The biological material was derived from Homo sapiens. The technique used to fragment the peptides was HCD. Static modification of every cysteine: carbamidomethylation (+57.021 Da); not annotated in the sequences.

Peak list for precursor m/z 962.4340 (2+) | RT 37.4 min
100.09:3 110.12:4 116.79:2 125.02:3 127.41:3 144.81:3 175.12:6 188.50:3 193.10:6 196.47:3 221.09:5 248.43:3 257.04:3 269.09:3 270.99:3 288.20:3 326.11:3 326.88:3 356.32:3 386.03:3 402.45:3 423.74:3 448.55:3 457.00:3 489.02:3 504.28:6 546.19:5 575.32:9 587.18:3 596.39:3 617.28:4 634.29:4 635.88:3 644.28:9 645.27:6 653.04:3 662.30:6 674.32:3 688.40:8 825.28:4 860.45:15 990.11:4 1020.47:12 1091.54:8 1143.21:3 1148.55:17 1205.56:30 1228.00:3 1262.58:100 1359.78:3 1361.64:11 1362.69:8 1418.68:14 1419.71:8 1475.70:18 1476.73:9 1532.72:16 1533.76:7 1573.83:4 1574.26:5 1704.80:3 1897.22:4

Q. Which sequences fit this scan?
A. GYGNGGGVGGGACGDLASEIR
Match confidence: 99%

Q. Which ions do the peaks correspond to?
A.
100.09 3 unknown
110.12 4 unknown
116.79 2 unknown
125.02 3 unknown
127.41 3 unknown
144.81 3 unknown
175.12 6 y1
188.50 3 unknown
193.10 6 a2
196.47 3 unknown
221.09 5 b2
248.43 3 unknown
257.04 3 unknown
269.09 3 unknown
270.99 3 unknown
288.20 3 y2
326.11 3 unknown
326.88 3 unknown
356.32 3 unknown
386.03 3 unknown
402.45 3 unknown
423.74 3 unknown
448.55 3 unknown
457.00 3 unknown
489.02 3 unknown
504.28 6 y4
546.19 5 b7-NH3
575.32 9 y5
587.18 3 unknown
596.39 3 unknown
617.28 4 unknown
634.29 4 unknown
635.88 3 unknown
644.28 9 b8-H2O
645.27 6 b8-NH3
653.04 3 unknown
662.30 6 b8
674.32 3 unknown
688.40 8 y6
825.28 4 unknown
860.45 15 y8
990.11 4 unknown
1020.47 12 y9
1091.54 8 y10
1143.21 3 unknown
1148.55 17 y11
1205.56 30 y12
1228.00 3 unknown
1262.58 100 y13
1359.78 3 unknown
1361.64 11 y14
1362.69 8 unknown
1418.68 14 y15
1419.71 8 unknown
1475.70 18 y16
1476.73 9 unknown
1532.72 16 y17
1533.76 7 unknown
1573.83 4 unknown
1574.26 5 unknown
1704.80 3 unknown
1897.22 4 unknown

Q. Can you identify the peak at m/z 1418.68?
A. m/z 1418.68, ion y15, the last 15 residues (GVGGGACGDLASEIR), charge 1+.

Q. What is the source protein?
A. V-set and immunoglobulin domain-containing protein 8 (VSIG8, P0DPA2), residues 304 to 324.